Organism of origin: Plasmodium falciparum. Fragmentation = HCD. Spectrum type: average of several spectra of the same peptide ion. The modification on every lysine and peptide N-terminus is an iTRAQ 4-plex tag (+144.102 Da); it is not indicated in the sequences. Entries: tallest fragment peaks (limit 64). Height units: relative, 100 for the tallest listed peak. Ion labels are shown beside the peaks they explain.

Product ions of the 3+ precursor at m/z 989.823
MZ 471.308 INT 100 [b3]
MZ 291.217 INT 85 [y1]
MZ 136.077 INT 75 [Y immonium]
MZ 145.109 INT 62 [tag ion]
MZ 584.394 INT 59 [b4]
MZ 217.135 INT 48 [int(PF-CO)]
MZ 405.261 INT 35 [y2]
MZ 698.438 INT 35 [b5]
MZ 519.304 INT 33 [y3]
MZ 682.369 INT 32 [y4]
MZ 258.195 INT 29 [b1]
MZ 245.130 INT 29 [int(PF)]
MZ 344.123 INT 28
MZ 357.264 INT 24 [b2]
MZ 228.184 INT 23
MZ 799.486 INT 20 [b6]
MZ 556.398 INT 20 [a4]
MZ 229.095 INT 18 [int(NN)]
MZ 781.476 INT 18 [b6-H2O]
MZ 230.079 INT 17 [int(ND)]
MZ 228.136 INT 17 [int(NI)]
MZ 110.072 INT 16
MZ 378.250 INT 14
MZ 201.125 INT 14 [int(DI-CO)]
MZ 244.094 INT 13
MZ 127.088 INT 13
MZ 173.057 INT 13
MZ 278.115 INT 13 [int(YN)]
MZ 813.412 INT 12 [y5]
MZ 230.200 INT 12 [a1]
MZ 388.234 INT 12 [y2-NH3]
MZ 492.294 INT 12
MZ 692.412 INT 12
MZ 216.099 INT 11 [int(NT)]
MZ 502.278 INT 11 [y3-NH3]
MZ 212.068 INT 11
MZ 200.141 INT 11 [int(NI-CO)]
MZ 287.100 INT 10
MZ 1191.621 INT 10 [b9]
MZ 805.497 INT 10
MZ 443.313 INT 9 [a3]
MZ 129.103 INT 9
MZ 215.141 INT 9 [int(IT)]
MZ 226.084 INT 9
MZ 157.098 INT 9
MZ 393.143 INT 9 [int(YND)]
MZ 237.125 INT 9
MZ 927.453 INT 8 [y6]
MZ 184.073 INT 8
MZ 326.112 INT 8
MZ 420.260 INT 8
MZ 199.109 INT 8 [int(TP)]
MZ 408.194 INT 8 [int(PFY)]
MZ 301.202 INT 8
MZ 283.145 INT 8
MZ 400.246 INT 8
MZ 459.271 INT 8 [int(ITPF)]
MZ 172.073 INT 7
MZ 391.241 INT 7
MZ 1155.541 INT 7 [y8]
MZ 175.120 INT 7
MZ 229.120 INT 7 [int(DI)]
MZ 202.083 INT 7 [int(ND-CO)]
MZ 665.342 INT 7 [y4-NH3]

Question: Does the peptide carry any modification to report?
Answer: No modifications to list.

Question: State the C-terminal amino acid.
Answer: It is lysine (K).

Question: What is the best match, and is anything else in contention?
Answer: IVNINTYNDITPFYNNNMYNNK, probability 99%

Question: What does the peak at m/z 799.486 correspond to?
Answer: The peak at m/z 799.486 comes from b6, that is, the first 6 residues (IVNINT), charge 1+.

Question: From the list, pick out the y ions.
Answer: y1, y2, y3, y4, y5, y6 and y8.